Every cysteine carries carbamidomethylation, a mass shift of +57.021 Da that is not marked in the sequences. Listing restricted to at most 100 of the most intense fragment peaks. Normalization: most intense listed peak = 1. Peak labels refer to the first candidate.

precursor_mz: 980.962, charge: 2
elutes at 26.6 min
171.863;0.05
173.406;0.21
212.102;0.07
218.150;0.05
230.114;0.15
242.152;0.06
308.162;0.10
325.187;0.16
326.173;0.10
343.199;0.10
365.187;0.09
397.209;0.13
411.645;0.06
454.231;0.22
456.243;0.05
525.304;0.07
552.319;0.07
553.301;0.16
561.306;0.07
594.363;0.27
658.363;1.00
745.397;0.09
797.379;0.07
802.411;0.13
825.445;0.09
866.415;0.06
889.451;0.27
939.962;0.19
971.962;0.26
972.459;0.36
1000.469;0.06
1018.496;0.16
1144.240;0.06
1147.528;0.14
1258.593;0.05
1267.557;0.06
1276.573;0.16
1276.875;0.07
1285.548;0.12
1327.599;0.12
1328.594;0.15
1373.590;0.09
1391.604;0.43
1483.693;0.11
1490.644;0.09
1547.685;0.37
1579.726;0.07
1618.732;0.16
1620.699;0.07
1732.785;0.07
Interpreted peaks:
212.102: b2-H2O
218.150: y2
230.114: b2
242.152: int LAG
325.187: b3-H2O
326.173: b3-NH3
343.199: b3
365.187: y3
397.209: b4-NH3
454.231: b5-NH3
552.319: b6-H2O
553.301: b6-NH3
561.306: y5
594.363: y6-CH4SO
658.363: y6
745.397: y7
797.379: b8-NH3
802.411: y8
825.445: y9-CH4SO
866.415: y17 2+
889.451: y9
971.962: p-H2O 2+
972.459: p-NH3 2+
1000.469: y10-H2O
1018.496: y10
1147.528: y11
1276.573: y12
1285.548: b13-H2O
1327.599: y13-CH4SO
1328.594: y13-CH4SO isotope
1373.590: y13-H2O
1391.604: y13
1483.693: y15-CH4SO
1490.644: y14
1547.685: y15
1579.726: b16-NH3
1618.732: y16
Proposed peptide: QTLAGVDEEESGSPPVM(+15.99)AK
Certainty: 99%
Chemical formula: C81H133N21O33S; Calculated monoisotopic mass: 1959.9095 Da; Share of listed intensity explained: 85%; From protein: Chromosome-partitioning protein Spo0J (spo0C, A0A0D8FU15); Residues: 217-235; Species: Ferrimicrobium acidiphilum; Neutral mass: 1959.909 Da; Residues the ladder does not order: Q1-T2, P15-V16, A18-K19

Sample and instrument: The sample analysed here came from Ferrimicrobium acidiphilum DSM 19497. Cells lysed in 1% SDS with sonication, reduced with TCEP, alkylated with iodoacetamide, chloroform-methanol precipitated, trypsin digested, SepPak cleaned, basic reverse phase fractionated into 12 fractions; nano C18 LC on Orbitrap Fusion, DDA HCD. The sample: strain: DSM 19497; material: cells. Protease for the digest: trypsin. The instrument was Orbitrap Fusion, and the fragmentation method was HCD.